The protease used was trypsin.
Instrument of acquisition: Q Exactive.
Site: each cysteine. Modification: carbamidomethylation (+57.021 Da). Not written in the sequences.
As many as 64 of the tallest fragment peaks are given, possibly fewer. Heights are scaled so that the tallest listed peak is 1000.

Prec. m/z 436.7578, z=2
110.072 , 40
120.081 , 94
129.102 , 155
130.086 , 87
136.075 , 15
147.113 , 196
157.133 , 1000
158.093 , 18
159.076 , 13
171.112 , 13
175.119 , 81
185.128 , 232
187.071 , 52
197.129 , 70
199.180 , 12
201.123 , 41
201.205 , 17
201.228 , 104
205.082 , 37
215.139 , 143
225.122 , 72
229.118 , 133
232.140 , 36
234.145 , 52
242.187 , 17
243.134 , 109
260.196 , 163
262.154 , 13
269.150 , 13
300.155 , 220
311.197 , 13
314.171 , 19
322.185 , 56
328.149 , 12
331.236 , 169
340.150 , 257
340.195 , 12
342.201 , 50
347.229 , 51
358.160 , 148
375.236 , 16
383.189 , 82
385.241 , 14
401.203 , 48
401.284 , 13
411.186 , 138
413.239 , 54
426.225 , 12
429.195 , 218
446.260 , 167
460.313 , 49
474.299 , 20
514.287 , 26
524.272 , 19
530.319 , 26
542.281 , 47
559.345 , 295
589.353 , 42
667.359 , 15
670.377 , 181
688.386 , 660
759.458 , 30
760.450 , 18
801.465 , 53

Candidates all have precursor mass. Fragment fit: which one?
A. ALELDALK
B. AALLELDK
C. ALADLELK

Answer: A
Matching b and y ions: 10 for A, 2 for B and 5 for C.

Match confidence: 0.99
Annotation:
147.113,y1
260.196,y2
331.236,y3
446.260,y4
559.345,y5
688.386,y6
801.465,y7
185.128,b2
314.171,b3
542.281,b5
129.102,y1-H2O
130.086,y1-NH3
242.187,y2-H2O
670.377,y6-H2O
524.272,b5-H2O
157.133,a2
514.287,a5
159.076,internal DA-CO
187.071,internal DA
201.123,internal LD-CO
215.139,internal LE-CO
225.122,internal LE-H2O
229.118,internal LD
243.134,internal LE
300.155,internal LDA
340.150,internal ELD-H2O
358.160,internal ELD
413.239,internal LDAL
429.195,internal ELDA